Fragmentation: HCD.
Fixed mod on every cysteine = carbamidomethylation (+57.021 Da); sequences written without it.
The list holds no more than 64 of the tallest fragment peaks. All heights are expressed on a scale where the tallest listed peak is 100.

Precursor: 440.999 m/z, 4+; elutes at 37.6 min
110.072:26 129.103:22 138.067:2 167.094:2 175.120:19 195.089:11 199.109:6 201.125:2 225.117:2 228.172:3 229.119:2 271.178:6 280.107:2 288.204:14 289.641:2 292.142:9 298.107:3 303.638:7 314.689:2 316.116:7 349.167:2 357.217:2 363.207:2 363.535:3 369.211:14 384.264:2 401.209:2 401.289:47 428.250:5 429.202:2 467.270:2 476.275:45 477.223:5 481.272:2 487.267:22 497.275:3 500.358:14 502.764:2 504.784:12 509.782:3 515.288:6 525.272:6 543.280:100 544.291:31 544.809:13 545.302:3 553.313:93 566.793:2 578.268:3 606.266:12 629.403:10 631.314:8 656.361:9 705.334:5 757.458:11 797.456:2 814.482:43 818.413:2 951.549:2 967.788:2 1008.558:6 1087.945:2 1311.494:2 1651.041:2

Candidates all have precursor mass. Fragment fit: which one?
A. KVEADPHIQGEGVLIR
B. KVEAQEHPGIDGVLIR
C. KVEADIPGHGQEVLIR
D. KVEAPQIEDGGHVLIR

Selected: C, KVEADIPGHGQEVLIR. Matched b and y ions by option: 9 for A, 8 for B, 21 for C and 8 for D.

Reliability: very strong
Fragment assignments:
* 110.07 = imm. H
* 167.09 = int. GH-CO
* 175.12 = y(1)
* 195.09 = int. GH
* 201.13 = int. VE-CO
* 228.17 = b(2)
* 229.12 = int. VE
* 271.18 = y(2)-NH3
* 288.20 = y(2)
* 292.14 = int. PGH
* 298.11 = int. EAD-H2O
* 316.12 = int. EAD
* 349.17 = int. PGHG
* 357.22 = b(3)
* 369.21 = y(10) 3+
* 384.26 = y(3)-NH3
* 401.29 = y(3)
* 428.25 = b(4)
* 429.20 = int. EADI
* 467.27 = y(8)-H2O 2+
* 476.28 = y(8) 2+
* 477.22 = int. PGHGQ
* 500.36 = y(4)
* 502.76 = b(10) 2+
* 504.78 = y(9) 2+
* 515.29 = a(5)
* 525.27 = b(5)-H2O
* 543.28 = b(5)
* 553.31 = y(10) 2+
* 566.79 = b(11) 2+
* 606.27 = int. PGHGQE
* 629.40 = y(5)
* 631.31 = b(12) 2+
* 656.36 = b(6)
* 757.46 = y(6)
* 797.46 = y(7)-NH3
* 814.48 = y(7)
* 951.55 = y(8)
* 1008.56 = y(9)